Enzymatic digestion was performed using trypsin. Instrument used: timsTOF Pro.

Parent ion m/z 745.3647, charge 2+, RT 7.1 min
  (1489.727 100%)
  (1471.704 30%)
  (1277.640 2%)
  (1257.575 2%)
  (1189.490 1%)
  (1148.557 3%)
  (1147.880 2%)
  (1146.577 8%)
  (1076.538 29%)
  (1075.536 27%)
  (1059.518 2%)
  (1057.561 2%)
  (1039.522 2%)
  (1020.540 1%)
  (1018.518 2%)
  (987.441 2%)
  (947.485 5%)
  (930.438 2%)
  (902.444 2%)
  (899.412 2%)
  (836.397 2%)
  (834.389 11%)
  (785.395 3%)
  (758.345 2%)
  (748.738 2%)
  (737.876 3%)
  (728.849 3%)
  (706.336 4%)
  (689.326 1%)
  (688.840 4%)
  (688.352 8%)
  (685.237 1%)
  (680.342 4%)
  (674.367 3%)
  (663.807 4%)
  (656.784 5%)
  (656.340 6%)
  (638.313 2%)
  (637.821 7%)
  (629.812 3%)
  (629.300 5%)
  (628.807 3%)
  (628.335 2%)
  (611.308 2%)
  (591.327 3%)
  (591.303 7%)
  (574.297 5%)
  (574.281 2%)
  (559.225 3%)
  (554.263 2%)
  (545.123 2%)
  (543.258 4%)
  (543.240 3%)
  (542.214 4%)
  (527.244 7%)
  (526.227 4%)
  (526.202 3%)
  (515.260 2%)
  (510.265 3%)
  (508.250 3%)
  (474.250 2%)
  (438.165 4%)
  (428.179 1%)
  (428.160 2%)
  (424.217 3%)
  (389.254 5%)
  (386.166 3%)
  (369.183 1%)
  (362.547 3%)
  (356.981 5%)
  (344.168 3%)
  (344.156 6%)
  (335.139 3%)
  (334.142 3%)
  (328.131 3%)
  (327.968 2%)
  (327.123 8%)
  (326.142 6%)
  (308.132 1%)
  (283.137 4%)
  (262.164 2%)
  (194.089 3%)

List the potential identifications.
NTQAGALQDSDKNK
Confidence: very strong

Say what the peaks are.
326.142 b3-H2O, 344.156 b3, 389.254 y3, 474.250 y8 2+, 515.260 a6, 526.227 b6-NH3, 543.258 b6, 574.281 y5-NH3, 591.303 y5, 628.807 y12-H2O 2+, 629.300 y12-NH3 2+, 637.821 y12 2+, 638.313 b7-H2O, 656.340 b7, 663.807 b13-NH3 2+, 688.352 y13 2+, 706.336 y6, 834.389 y7, 899.412 b9, 930.438 y8-NH3, 947.485 y8, 1018.518 y9, 1075.536 y10, 1076.538 y10 isotope, 1146.577 y11, 1489.727 p

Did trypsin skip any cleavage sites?
Uncut after K12; total 1.

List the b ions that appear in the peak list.
b3, b6, b7 and b9.

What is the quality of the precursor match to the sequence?
Calc. m/z 745.3657, error -1.3 ppm.